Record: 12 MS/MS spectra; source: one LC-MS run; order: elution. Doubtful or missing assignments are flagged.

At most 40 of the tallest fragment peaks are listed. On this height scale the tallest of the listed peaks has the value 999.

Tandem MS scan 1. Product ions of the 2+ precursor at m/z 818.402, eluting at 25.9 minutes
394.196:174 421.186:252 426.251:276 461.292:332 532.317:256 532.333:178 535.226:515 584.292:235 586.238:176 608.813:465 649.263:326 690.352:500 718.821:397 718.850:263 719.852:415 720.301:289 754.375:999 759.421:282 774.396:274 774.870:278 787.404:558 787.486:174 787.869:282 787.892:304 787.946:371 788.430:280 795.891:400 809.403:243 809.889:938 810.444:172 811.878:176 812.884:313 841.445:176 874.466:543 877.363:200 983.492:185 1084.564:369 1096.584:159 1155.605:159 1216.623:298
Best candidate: AGAGYN(deam)NIDVEAANKK
Est. probability: 80%
Other contenders: AGAGYNN(deam)IDVEAANKK (5%); another sequence or form (15%)
Source protein: Glyoxylate reductase (NEF87_002044, A0ABY6HQJ2); Measured neutral mass: 1634.789 Da
Peak assignments (top candidate):
y11^2+ 608.813
b7 649.263
y12^2+ 690.352
y13^2+ 718.850
y14^2+ 754.375
y7 759.421
prec-18^2+ 809.403
prec-17^2+ 809.889
y8 874.466
b9 877.363
y10-17 1084.564
y11 1216.623

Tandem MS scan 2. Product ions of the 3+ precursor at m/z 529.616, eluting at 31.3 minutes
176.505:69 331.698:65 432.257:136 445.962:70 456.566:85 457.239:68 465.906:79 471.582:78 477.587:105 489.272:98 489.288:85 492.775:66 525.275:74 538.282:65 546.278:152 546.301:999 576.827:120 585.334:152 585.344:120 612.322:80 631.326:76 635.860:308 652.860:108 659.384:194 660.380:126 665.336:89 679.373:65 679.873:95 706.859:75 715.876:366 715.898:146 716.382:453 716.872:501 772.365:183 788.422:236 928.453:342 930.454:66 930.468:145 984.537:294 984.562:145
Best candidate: GVC(cam)TGKPVEIGGSLGR
Est. probability: 99%
Formula: C66H115N21O22S; Calculated mass: 1585.8246 Da; Source protein: Glutamate dehydrogenase (NEF87_004432, A0ABY6HZ48); Measured neutral mass: 1585.826 Da
Peak assignments:
y4 432.257
y14^3+ 477.587
y5 489.272
y10^2+ 492.775
y6 546.301
y12-17^2+ 576.827
y12^2+ 585.334
y13^2+ 635.860
y7 659.384
b15^2+ 706.859
y14^2+ 715.876
y14^2+ isotope 716.382
y8 788.422
b9 928.453
y10 984.537

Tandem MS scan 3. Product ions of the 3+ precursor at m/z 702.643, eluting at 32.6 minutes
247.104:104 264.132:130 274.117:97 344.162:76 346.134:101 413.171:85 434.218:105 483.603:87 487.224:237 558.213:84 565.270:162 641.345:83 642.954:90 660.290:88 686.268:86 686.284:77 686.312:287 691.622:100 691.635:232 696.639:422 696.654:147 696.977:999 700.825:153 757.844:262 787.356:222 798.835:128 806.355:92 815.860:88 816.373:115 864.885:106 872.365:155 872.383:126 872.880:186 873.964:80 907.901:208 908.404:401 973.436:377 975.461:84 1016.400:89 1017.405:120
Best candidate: QYANDNGVDGVWTHDDATK
Est. probability: 75%
Other contenders: another sequence or form (25%)
Measured neutral mass: 2104.907 Da
Peak assignments:
a2 264.132
b2-18 274.117
b3-17 346.134
y4 434.218
y8^2+ 487.224
y10^2+ 565.270
y6 686.312
prec-18^3+ 696.639
prec-17^3+ 696.977
y13^2+ 700.825
y14^2+ 757.844
y7 787.356
y15-18^2+ 806.355
y16^2+ 872.383
y16^2+ isotope 872.880
y17^2+ 907.901
y17^2+ isotope 908.404
y8 973.436
b10-18 1016.400
b10-17 1017.405

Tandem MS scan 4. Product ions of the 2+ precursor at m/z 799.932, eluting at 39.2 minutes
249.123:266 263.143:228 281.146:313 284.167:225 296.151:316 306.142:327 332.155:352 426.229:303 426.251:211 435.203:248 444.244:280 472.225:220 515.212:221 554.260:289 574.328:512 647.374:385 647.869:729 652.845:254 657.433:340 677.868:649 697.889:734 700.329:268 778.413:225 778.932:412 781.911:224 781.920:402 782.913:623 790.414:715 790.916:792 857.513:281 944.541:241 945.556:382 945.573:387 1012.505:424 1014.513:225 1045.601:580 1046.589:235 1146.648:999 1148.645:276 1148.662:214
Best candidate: GFTFTTSAEK(me)QIVR
Est. probability: 75%
Other contenders: GFTFTTSAEKQIVR(me) (5%); another sequence or form (20%)
Measured neutral mass: 1597.849 Da
Peak assignments (top candidate):
b3 306.142
b4-18 435.203
b5 554.260
y11^2+ 647.374
y5 657.433
y12^2+ 697.889
prec-18^2+ 790.916
y7 857.513
y8 944.541
y9 1045.601
y10 1146.648

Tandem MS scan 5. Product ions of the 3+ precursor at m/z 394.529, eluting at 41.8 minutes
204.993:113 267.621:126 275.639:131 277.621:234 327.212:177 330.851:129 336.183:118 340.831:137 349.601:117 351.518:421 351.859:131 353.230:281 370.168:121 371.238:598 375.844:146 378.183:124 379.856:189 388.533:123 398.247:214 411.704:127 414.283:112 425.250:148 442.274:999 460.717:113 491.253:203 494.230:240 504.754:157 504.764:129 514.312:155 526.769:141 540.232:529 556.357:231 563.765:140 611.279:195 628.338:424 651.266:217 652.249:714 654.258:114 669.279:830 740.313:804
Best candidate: no confident match
Measured neutral mass: 1180.565 Da

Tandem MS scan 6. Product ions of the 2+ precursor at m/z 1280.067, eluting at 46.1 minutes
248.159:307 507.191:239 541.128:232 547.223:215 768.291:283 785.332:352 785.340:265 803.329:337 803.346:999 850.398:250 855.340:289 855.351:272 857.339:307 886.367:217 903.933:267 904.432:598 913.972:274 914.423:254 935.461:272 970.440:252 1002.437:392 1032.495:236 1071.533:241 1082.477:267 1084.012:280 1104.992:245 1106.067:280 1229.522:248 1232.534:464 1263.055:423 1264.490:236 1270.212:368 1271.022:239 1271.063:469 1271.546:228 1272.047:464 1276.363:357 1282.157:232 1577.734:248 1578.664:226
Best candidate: EYTC(cam)KVTQGTTSVVQSFNRGDC(cam) + a sodium ion in place of a proton (+21.982 Da) (site open)
Est. probability: 40%
Other contenders: another sequence or form (60%)
Measured neutral mass: 2558.119 Da
Peak assignments:
y4 507.191
b6-18 785.332
b6 803.329
y7 855.340
b7-18 886.367
y9 1082.477
prec-18^2+ 1271.063
prec-17^2+ 1271.546
prec-17^2+ isotope 1272.047

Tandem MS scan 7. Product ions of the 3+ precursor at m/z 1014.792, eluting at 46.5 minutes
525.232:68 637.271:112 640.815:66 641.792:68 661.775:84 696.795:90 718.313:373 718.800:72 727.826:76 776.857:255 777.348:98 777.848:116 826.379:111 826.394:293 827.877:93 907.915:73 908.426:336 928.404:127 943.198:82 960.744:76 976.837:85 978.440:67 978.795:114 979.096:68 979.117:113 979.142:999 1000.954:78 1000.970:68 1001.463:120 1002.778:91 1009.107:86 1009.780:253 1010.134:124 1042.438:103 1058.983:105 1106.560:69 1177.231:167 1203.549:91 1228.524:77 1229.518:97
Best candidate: AHHC(cam)GMGTASTAASIVVYWNYQNSTC(cam)R
Est. probability: 60%
Other contenders: another sequence or form (40%)
Measured neutral mass: 3041.354 Da
Peak assignments:
y5 637.271
b14-18^2+ 661.775
b15-18^2+ 718.313
b16^2+ 776.857
b17^2+ 826.394
b18^2+ 907.915
y7 928.404
b19^2+ 1000.954
b19^2+ isotope 1001.463
prec-17^3+ 1009.107
y8 1042.438
b22^2+ 1203.549
y9 1228.524
y9 isotope 1229.518

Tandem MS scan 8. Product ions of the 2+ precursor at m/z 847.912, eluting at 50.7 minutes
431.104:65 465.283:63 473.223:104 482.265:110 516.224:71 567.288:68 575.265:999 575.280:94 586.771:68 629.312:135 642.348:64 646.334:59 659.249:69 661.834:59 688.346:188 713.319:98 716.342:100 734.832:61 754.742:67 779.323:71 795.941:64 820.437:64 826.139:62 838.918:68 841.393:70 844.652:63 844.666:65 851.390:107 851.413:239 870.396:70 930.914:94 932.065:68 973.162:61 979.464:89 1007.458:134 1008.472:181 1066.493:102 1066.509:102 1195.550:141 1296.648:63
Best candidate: (carb)-IITEESQYLPESDK
Est. probability: 85%
Other contenders: another sequence or form (15%)
Formula: C73H115N17O29; Calculated mass: 1693.8047 Da; Source protein: Crotonobetainyl-CoA reductase (NEF87_003131, A0ABY6HW85); Measured neutral mass: 1693.809 Da
Peak assignments:
internal ITEE 473.223
b4-18 482.265
y5 575.265
b5 629.312
y6 688.346
y12^2+ 713.319
b6 716.342
prec-18^2+ 838.918
y7 851.413
y8 979.464
b8 1007.458
y9 1066.509
y10 1195.550

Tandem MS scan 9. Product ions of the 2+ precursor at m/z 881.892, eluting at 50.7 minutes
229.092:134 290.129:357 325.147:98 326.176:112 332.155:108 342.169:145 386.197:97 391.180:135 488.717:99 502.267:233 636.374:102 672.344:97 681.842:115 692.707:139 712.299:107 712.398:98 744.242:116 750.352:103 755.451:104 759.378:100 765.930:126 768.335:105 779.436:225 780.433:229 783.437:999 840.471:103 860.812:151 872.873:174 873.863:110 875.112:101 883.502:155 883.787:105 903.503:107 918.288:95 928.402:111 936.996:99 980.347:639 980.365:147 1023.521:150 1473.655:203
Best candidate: APSVFPLAPC(cam)C(cam)GDTPSS
Est. probability: 90%
Formula: C75H115N19O26S2; Calculated mass: 1761.7702 Da; Measured neutral mass: 1761.769 Da
Peak assignments:
y3 290.129
y4 391.180
b5 502.267
b7 712.398
b8 783.437
prec-18^2+ 872.873
y9 980.347
b14 1473.655

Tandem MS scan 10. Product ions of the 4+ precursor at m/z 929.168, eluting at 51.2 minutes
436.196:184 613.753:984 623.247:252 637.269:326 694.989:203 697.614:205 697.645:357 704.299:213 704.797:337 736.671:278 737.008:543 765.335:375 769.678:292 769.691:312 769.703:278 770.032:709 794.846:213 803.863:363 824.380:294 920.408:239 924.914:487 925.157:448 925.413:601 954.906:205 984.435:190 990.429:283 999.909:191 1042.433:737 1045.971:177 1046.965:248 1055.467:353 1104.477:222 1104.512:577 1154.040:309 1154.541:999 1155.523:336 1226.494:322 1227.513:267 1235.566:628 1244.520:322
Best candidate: MYFLTAHHC(cam)GMGTASTAASIVVYW(ox)NYQNSTC(cam)R
Est. probability: 40%
Other contenders: another sequence or form (60%)
Measured neutral mass: 3712.643 Da
Peak assignments:
y3 436.196
y9-18^2+ 613.753
y5 637.269
y10^2+ 704.299
y10^2+ isotope 704.797
b21^3+ 736.671
b21^3+ isotope 737.008
y6 765.335
b22^3+ 769.691
y12-17^2+ 794.846
prec-17^4+ 924.914
prec-17^4+ isotope 925.157
prec-17^4+ 2nd isotope 925.413
b18^2+ 954.906
y8 1042.433
b20-18^2+ 1045.971
b21^2+ 1104.512
b22^2+ 1154.040
y20^2+ 1154.541
y9-18 1226.494
b23^2+ 1235.566
y9 1244.520

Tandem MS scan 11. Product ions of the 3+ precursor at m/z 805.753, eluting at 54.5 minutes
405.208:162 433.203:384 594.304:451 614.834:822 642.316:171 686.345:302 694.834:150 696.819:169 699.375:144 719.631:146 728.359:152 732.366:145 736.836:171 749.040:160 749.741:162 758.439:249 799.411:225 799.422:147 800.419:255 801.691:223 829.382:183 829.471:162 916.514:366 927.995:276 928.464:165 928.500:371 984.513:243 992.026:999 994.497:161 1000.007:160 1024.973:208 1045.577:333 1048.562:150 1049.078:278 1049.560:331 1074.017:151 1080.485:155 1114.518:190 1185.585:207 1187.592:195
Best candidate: NGFIQRLKDDPSQSANLLAEAK
Est. probability: 40%
Other contenders: another sequence or form (60%)
Measured neutral mass: 2414.237 Da
Peak assignments:
b10^2+ 594.304
y12^2+ 614.834
b12^2+ 686.345
y7 758.439
b7 829.471
y9 916.514
y17^2+ 928.500
y19^2+ 1049.078

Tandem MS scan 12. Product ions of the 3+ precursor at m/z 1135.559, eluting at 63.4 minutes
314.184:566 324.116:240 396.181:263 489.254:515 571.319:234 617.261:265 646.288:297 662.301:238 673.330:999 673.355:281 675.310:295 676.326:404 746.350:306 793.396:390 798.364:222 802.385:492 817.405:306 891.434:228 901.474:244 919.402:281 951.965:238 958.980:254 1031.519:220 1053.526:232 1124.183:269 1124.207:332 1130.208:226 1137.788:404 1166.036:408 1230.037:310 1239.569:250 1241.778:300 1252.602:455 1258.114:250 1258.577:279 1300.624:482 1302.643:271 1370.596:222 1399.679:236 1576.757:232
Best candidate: (carb)-IVGYNTEADVHFVPVSAYVGDNLVEPSPNMK
Est. probability: 35%
Other contenders: another sequence or form (65%)
Measured neutral mass: 3403.655 Da
Peak assignments:
y4 489.254
y6 673.330
b14^2+ 793.396
y7 802.385
y15^2+ 817.405
b8 891.434
y18^2+ 958.980
b23^2+ 1252.602
y12 1300.624
y13 1399.679

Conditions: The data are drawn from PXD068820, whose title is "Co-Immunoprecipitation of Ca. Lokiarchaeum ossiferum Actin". organism=Candidatus Lokiarchaeum ossiferum. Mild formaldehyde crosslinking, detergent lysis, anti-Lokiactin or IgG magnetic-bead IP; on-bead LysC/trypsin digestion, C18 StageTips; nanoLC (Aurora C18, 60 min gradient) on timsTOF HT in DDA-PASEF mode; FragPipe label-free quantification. Experimental condition: material: formaldehyde-crosslinked cell lysate; treatment: anti-Lokiactin antibody pull-down; extract: immunoprecipitation, on-bead digest. Digestion protease: trypsin. The instrument in this experiment was timsTOF HT.